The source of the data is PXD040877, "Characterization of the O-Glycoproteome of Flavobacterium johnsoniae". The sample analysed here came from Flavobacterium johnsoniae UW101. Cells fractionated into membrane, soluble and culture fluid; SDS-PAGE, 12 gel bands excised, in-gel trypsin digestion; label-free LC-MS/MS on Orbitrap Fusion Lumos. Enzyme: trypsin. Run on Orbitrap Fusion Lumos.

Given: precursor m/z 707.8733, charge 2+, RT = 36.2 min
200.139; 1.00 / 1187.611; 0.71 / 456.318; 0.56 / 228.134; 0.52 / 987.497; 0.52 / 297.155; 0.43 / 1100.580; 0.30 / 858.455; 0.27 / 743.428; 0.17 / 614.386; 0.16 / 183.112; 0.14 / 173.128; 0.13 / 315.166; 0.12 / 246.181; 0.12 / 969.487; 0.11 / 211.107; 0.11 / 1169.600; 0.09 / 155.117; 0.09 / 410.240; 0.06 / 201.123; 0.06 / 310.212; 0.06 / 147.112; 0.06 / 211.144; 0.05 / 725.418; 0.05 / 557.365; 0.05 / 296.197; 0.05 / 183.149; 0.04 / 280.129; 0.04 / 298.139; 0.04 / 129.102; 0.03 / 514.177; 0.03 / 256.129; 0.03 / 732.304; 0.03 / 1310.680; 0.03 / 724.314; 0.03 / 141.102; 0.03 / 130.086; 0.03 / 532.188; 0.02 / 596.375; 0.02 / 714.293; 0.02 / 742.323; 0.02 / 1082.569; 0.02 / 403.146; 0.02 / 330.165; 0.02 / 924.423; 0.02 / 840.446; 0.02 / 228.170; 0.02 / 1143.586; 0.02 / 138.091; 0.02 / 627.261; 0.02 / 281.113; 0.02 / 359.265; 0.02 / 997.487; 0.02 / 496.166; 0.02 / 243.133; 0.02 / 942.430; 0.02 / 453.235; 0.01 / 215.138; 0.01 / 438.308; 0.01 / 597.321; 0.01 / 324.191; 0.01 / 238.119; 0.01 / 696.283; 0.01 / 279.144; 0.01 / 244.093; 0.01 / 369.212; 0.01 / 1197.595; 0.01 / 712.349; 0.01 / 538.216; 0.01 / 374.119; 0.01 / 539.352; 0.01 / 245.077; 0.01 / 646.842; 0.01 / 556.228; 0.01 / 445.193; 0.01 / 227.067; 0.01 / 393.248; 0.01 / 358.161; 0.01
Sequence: NLSIEDEGTPIVK (0.99)
Chemical formula: C61H103N15O23
Mass error: -2.2 ppm
Explained intensity: 90%
Backbone bonds with an ion: 11 of 12
Protein: Hypothetical lipoprotein (Fjoh_2474, A5FH13)
Peak identities:
ion	m/z
y1-H2O	129.102
y1-NH3	130.086
y1	147.112
LS-CO internal	173.128
LS-H2O internal	183.112
PI-CO internal	183.149
a2	200.139
LS internal	201.123
b2-NH3	211.107
PI internal	211.144
IE-CO internal	215.138
ED-H2O internal	227.067
b2	228.134
y2-H2O	228.170
GTP-H2O internal	238.119
IE internal	243.133
ED internal	245.077
y2	246.181
GTP internal	256.129
b3-H2O	297.155
b3-NH3	298.139
PIV internal	310.212
b3	315.166
SIE internal	330.165
IED internal	358.161
y3	359.265
GTPI internal	369.212
EDE internal	374.119
DEGT internal	403.146
b4-H2O	410.240
y4-H2O	438.308
SIED internal	445.193
y4	456.318
y5-H2O	539.352
y5	557.365
y6-H2O	596.375
y6	614.386
y7-H2O	725.418
y7	743.428
y8-H2O	840.446
y8	858.455
y9-H2O	969.487
y9	987.497
y10-H2O	1082.569
y10	1100.580
y11-H2O	1169.600
y11	1187.611